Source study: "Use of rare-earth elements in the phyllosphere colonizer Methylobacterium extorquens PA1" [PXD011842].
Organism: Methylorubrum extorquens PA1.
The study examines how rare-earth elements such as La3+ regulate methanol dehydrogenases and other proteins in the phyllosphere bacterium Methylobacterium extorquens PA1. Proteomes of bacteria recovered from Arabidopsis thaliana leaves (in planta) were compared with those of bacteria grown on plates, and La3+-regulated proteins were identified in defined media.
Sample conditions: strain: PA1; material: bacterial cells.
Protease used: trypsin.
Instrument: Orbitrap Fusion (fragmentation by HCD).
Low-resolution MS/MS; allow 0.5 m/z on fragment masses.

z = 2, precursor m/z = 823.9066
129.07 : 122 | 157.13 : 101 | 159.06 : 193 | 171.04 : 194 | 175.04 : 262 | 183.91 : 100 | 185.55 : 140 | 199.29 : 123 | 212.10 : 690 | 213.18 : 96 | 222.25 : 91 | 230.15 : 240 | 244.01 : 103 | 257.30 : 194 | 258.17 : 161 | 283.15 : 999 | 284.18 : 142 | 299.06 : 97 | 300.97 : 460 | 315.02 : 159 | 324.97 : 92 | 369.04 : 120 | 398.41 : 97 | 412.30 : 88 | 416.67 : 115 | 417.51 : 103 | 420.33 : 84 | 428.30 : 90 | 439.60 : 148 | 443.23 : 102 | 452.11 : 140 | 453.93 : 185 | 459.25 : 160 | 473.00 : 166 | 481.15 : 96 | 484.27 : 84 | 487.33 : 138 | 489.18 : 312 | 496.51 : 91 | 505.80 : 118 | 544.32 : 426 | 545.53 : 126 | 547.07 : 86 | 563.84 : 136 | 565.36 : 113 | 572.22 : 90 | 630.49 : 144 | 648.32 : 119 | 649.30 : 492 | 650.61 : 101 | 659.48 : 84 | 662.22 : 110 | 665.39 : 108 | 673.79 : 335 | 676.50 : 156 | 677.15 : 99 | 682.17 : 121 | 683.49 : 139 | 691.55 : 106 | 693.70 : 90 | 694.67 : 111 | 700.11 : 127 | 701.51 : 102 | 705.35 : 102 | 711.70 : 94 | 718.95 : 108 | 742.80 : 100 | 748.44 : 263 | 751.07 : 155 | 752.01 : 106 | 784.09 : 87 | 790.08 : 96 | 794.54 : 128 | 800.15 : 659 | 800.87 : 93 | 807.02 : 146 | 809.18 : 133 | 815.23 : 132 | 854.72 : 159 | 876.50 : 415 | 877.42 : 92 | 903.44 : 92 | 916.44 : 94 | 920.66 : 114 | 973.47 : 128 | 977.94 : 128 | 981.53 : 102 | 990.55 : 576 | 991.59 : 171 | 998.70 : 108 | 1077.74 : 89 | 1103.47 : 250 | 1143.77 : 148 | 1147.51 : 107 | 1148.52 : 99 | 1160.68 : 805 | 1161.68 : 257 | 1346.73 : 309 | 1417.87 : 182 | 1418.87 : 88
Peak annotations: 175.04: y(1) +R, 489.18: y(5), 649.30: y(6) +C[Carbamidomethyl], 748.44: y(7) +V, 876.50: y(8) +Q, 990.55: y(9) +N, 1103.47: y(10) +L, 1160.68: y(11) +G, 1346.73: y(12) +W, 673.79: y(12)++, 1417.87: y(13) +A, 129.07: b(1) +[Carbamidomethyl]-A, 230.15: b(2) +T, 487.33: b(4) +AW, 544.32: b(5) +G, 998.70: b(9), 157.13: y(1)-H2O, 973.47: y(9)-NH3, 212.10: b(2)-H2O, 283.15: b(3)-H2O, 981.53: b(9)-NH3, 459.25: a(4), 815.23: p-H2O++, 159.06: immonium W, 877.42: y(8) 13C, 991.59: y(9) 13C, 1161.68: y(11) 13C, 1418.87: y(13) 13C
Putative peptide: [Carbamidomethyl]-ATAWGLNQVC[Carbamidomethyl]GSGLR 90%
Mods: carbamidomethylation on the N-terminus and carbamidomethylation on C10
Theoretical neutral mass: 1645.7995 Da
Intensity explained: 47%
Bond coverage: 11 of 14
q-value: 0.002
Residues whose order the peaks leave open: G11-L14